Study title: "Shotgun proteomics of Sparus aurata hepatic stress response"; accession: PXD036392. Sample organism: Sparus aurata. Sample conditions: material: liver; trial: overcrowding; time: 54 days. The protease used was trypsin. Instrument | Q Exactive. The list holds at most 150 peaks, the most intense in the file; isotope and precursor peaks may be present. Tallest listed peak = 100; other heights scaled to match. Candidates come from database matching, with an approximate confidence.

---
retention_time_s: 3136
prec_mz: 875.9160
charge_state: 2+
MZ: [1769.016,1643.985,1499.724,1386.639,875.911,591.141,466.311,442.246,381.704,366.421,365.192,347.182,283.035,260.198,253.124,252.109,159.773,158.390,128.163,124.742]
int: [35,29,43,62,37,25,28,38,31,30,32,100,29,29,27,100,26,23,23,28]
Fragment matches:
| m/z | ion |
|---|---|
| 260.198 | y2 +IK |
| 1386.639 | y13 |
| 1499.724 | y14 +L |
| 252.109 | b2 +HN |
| 365.192 | b3 +L |
| 347.182 | b3-H2O |
| 875.911 | precursor(2+) |
Peptide call: HNLPDADAQEAAEEIK (confidence 60%)
Measured neutral mass: 1749.817 Da